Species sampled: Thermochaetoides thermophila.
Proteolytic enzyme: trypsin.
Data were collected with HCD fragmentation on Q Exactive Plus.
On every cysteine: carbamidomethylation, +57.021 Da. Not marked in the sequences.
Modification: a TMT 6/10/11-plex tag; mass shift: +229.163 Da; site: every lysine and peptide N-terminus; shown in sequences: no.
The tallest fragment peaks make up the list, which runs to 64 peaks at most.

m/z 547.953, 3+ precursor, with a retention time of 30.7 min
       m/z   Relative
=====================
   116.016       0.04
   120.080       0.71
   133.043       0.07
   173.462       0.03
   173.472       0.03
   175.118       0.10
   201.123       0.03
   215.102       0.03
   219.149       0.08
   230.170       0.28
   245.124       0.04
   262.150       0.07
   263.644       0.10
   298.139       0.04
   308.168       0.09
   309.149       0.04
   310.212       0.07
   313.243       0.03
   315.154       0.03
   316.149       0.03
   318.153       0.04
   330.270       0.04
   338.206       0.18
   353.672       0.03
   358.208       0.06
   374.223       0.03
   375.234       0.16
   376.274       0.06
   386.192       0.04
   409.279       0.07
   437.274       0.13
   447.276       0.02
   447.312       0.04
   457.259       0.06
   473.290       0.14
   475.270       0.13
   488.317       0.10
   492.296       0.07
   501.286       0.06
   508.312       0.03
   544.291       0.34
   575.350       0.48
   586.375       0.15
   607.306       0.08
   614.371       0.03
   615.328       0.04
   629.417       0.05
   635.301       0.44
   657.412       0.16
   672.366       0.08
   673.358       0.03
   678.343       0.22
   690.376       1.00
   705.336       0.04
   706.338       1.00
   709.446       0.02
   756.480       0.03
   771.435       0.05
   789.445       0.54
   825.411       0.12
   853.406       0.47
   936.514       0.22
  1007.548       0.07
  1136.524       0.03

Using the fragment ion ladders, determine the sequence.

The 3+ precursor at m/z 547.953 corresponds to a neutral mass of 1640.837 Da.

y-ion series, C-terminus onward, starting at 19.018 (water plus a proton):
y1 175.118: +156.100 = R
y2 262.150: +87.032 = S
y3 375.234: +113.084 = L/I
y4 488.317: +113.083 = L/I
y5 575.350: +87.033 = S
y6 690.376: +115.026 = D
y7 789.445: +99.069 = V
y8 936.514: +147.069 = F
y9 1007.548: +71.034 = A
End of the y ladder to MH+: 634.30 = a gap of unknown composition

b series, N-terminal end first, starting from the mass of a proton (1.007):
b2 374.223: +373.216 = a mass that would fit G + S, after taking off the terminal +229.16
b3 475.270: +101.047 = T
b4 635.301: +160.031 = C(+57.02)
b5 706.338: +71.037 = A
b6 853.406: +147.068 = F

These steps get as far as [373.216 Da]TCAFVDSLLSR, leaving the gaps open. Mass does not tell L from I, so L stands for either.

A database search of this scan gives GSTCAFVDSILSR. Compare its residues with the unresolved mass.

The gap of 373.216 is [TMT6plex]-GS, calculated 373.216.
Peptide mass: 1640.839 Da (calculated).

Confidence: almost certain
Marked peaks: 175.118: y_1; 262.150: y_2; 375.234: y_3; 488.317: y_4; 575.350: y_5; 690.376: y_6; 789.445: y_7; 936.514: y_8; 1007.548: y_9; 374.223: b_2; 475.270: b_3; 635.301: b_4; 706.338: b_5; 853.406: b_6; 245.124: y_2-NH3; 358.208: y_3-NH3; 672.366: y_6-H2O; 771.435: y_7-H2O; 457.259: b_3-H2O; 1136.524: b_9-H2O; 447.276: a_3; 607.306: a_4; 678.343: a_5; 825.411: a_6; 201.123: int(SI); 215.102: int(VD); 298.139: int(DSI-H2O); 316.149: int(DSI); 120.080: imm. F; 133.043: imm. C(cam); 230.170: whole tag